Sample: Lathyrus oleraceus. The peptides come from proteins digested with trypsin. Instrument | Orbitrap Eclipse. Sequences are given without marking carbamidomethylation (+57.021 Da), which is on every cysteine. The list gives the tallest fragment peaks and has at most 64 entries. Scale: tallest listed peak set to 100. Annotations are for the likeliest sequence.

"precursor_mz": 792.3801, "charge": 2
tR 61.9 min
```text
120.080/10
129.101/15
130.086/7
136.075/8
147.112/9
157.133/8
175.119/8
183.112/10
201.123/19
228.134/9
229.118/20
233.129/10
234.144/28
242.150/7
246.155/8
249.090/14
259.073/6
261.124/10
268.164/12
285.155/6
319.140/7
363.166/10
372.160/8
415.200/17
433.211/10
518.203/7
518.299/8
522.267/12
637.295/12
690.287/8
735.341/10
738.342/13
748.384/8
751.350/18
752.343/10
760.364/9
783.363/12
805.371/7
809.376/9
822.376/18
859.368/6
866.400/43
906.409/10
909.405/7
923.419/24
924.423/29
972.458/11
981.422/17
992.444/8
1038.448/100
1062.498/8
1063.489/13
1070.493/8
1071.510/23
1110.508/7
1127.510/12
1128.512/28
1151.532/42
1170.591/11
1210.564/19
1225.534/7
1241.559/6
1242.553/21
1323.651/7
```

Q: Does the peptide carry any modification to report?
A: Affirmative: oxidation on M4.

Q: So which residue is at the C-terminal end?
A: R = arginine.

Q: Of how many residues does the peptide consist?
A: Its length is 15 residues.

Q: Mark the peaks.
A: 175.119 y1; 246.155 y2; 522.267 y4; 637.295 y5; 738.342 y6; 809.376 y7; 866.400 y8; 981.422 y9; 1038.448 y10; 1151.532 y11; 433.211 b4; 268.164 b3-18; 415.200 b4-18; 157.133 a2; 783.363 parent-18^2; 120.080 imm(F)

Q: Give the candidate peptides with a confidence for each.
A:
- ALTM(ox)IGDGATDFEAR [probable, 90%]